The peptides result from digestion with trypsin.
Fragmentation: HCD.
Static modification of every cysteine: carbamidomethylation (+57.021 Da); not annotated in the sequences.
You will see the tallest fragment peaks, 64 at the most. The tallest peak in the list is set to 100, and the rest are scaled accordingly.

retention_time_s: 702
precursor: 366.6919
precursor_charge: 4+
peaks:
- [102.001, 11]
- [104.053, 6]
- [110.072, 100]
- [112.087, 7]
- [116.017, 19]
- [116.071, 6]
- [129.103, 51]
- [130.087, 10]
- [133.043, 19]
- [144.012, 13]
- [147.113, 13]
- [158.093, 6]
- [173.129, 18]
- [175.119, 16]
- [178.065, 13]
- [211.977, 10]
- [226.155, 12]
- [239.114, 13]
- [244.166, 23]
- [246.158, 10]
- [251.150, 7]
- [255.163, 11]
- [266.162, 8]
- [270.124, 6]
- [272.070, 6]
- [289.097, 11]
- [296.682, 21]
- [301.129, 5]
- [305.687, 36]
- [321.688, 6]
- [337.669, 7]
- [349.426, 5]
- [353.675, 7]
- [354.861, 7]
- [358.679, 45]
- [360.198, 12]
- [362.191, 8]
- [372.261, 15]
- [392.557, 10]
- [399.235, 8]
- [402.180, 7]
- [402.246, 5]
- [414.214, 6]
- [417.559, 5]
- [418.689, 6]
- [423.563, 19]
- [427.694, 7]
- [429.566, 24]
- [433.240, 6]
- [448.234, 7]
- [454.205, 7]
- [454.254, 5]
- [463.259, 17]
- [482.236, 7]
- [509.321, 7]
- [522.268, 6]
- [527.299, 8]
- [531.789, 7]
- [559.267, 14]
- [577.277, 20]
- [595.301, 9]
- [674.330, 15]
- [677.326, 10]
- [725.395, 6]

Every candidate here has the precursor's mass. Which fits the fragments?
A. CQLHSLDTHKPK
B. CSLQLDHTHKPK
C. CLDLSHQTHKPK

A, peptide CQLHSLDTHKPK.

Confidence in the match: 0.99
Assigned peaks: y1+ = 147.113; y2+ = 244.166; y3+ = 372.261; y4+ = 509.321; y4++ = 255.163; y5++ = 305.687; y6+ = 725.395; y8++ = 463.259; y9++ = 531.789; y9+++ = 354.861; y10+++ = 392.557; b2+ = 289.097; b3+ = 402.180; b4++ = 270.124; b7++ = 427.694; y1-H2O+ = 129.103; y1-NH3+ = 130.087; y2-H2O+ = 226.155; y5-H2O++ = 296.682; y8-H2O++ = 454.254; b2-NH3+ = 272.070; b7-H2O++ = 418.689; a1+ = 133.043; parent-H2O++++ = 362.191; int. TH = 239.114; int. LH = 251.150; int. HK = 266.162; int. DTHK = 482.236; imm(H) = 110.072